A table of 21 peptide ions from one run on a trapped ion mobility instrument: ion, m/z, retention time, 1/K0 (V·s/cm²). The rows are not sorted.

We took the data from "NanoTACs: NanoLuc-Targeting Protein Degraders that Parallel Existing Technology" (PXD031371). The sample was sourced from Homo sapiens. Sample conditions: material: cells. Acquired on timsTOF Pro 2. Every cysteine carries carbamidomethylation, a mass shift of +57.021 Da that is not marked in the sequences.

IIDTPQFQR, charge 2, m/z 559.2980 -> 1/K0 0.858, RT 56.7 min
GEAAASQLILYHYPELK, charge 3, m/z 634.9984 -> 1/K0 0.909, RT 85.5 min
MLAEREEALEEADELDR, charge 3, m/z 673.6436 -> 1/K0 0.846, RT 72.2 min
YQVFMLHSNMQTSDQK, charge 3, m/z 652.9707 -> 1/K0 0.853, RT 67.0 min
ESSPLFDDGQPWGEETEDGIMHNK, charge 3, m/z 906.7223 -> 1/K0 0.961, RT 90.0 min
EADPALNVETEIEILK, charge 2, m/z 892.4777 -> 1/K0 1.097, RT 100.0 min
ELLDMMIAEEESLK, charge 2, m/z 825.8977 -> 1/K0 1.064, RT 106.4 min
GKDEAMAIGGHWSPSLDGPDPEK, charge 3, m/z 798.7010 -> 1/K0 0.919, RT 71.8 min
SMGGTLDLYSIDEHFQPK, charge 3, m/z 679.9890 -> 1/K0 0.922, RT 91.5 min
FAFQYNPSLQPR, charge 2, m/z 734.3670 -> 1/K0 0.985, RT 79.9 min
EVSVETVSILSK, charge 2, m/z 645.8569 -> 1/K0 0.933, RT 75.7 min
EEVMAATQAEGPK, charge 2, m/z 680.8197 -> 1/K0 0.956, RT 43.8 min
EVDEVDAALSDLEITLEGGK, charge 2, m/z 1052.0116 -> 1/K0 1.204, RT 113.9 min
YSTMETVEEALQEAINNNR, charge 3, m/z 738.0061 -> 1/K0 0.935, RT 108.1 min
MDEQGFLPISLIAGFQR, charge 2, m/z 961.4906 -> 1/K0 1.128, RT 112.5 min
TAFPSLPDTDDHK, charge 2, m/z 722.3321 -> 1/K0 0.968, RT 60.8 min
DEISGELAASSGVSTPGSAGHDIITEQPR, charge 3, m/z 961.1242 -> 1/K0 1.027, RT 81.9 min
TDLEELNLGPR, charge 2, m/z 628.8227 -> 1/K0 0.916, RT 73.4 min
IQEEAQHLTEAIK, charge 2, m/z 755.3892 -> 1/K0 1.068, RT 52.7 min
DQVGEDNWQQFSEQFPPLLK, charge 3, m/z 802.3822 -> 1/K0 0.969, RT 107.7 min
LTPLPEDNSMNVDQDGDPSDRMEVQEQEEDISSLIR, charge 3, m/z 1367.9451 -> 1/K0 1.242, RT 99.3 min